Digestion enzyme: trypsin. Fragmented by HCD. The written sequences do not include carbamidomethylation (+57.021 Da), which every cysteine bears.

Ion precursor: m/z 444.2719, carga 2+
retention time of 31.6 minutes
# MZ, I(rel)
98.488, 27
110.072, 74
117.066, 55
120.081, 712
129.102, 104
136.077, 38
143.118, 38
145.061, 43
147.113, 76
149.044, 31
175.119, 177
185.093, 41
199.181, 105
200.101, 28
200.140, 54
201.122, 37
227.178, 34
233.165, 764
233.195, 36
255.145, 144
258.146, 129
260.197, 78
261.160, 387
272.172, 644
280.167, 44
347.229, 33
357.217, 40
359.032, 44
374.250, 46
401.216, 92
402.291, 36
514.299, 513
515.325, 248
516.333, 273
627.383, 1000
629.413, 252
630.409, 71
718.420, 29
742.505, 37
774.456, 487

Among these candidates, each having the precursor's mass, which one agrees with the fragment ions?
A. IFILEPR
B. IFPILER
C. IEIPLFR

A, that is, IFILEPR. b and y ions with a match: 7 for A, 4 for B and 2 for C.

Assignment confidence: 0.99
Interpreted peaks:
mz,ion
120.081,F immonium
175.119,y1
233.165,a2
255.145,y2-17
261.160,b2
272.172,y2
401.216,y3
514.299,y4
627.383,y5
774.456,y6